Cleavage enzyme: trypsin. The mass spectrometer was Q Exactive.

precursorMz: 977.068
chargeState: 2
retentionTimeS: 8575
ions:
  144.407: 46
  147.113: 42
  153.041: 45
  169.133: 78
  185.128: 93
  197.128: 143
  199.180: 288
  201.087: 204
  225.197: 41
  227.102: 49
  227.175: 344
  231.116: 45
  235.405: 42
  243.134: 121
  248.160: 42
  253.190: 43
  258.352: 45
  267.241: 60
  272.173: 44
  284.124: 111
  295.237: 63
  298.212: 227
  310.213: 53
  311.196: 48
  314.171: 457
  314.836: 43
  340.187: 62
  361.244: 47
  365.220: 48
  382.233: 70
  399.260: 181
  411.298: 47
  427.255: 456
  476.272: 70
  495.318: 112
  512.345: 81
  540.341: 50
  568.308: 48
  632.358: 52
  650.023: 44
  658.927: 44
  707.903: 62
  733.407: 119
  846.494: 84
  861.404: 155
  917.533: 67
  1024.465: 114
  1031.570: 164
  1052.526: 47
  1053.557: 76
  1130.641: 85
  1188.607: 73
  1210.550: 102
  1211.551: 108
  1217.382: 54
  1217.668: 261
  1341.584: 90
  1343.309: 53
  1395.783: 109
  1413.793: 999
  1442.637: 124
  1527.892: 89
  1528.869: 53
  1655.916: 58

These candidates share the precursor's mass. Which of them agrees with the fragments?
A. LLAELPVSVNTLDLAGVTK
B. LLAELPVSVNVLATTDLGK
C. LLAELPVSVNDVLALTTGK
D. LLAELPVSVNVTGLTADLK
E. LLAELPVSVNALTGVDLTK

Answer: E (LLAELPVSVNALTGVDLTK). b and y ions matched in the spectrum: 12 for A, 11 for B, 11 for C, 11 for D and 17 for E.

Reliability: 99%
Peak labels:
147.113 y1
248.160 y2
361.244 y3
476.272 y4
632.358 y6
733.407 y7
846.494 y8
917.533 y9
1031.570 y10
1130.641 y11
1217.668 y12
1413.793 y14
1655.916 y16
227.175 b2
298.212 b3
427.255 b4
540.341 b5
1395.783 y14-H2O
199.180 a2
399.260 a4
512.345 a5
169.133 int PV-CO
185.128 int LA
197.128 int PV
201.087 int AE
243.134 int EL
310.213 int LPV
314.171 int LAE
340.187 int ELP
568.308 int PVSVNA
Probable co-eluting peptide: GPELLTM(ox)WFGESEANVR [z=2] - b3 284.124, y8 861.404, y11 1341.584, y12 1442.637